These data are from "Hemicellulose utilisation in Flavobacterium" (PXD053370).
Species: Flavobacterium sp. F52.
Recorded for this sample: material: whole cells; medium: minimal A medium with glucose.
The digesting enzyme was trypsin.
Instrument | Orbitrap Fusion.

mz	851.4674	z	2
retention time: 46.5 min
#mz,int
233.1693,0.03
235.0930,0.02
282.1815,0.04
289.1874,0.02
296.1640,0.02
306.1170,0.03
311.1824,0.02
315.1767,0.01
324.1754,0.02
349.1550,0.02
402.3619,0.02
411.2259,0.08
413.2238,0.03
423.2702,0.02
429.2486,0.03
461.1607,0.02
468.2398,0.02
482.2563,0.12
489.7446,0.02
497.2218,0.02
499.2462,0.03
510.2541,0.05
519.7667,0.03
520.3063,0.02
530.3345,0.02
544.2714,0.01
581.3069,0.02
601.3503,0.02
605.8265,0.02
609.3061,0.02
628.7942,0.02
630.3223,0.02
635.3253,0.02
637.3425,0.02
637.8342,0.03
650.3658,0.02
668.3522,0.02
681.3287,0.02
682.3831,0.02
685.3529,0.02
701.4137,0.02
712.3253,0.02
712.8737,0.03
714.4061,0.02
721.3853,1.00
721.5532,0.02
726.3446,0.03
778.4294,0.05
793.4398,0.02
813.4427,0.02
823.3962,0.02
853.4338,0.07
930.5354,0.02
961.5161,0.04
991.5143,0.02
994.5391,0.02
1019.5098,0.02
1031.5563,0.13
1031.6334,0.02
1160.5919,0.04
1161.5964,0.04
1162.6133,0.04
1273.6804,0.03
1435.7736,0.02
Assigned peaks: 282.1815 -> int(IPA), 429.2486 -> b4, 482.2563 -> int(PALEA), 637.3425 -> y10(2+), 682.3831 -> y5-NH3, 712.8737 -> y12-NH3(2+), 721.3853 -> y12(2+), 813.4427 -> y6, 1031.5563 -> y8, 1160.5919 -> y9, 1161.5964 -> y9+i, 1273.6804 -> y10
Ranked matches:
- FIPALEAFNYILYK (0.65)
- FIPAIEAFNYILYK (0.20)
Observed mass: 1700.920 Da